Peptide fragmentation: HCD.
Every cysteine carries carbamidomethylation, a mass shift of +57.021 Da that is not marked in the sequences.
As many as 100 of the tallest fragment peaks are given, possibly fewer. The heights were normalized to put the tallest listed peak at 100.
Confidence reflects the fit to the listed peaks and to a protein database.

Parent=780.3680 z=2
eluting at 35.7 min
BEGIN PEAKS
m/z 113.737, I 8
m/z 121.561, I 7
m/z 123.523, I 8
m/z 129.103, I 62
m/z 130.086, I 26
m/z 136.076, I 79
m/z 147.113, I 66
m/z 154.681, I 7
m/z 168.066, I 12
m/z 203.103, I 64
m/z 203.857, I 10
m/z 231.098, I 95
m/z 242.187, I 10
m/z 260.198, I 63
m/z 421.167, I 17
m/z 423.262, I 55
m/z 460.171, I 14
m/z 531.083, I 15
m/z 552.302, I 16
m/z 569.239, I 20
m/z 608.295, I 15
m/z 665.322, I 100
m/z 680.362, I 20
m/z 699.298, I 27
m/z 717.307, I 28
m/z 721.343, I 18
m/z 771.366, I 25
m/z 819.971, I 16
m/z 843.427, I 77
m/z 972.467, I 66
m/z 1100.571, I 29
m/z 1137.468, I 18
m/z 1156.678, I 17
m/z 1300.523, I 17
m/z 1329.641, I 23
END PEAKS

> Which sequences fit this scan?
TENDKEYQEYLK
Assignment confidence: confident

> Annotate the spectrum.
129.103 is y1-H2O; 130.086 is y1-NH3; 136.076 is immonium Y; 147.113 is y1; 203.103 is a2; 231.098 is b2; 242.187 is y2-H2O; 260.198 is y2; 423.262 is y3; 460.171 is b4; 552.302 is y4; 569.239 is b9^2; 608.295 is y9^2; 665.322 is y10^2; 680.362 is y5; 699.298 is b6-H2O; 717.307 is b6; 771.366 is p-H2O^2; 843.427 is y6; 972.467 is y7; 1100.571 is y8; 1137.468 is b9; 1300.523 is b10; 1329.641 is y10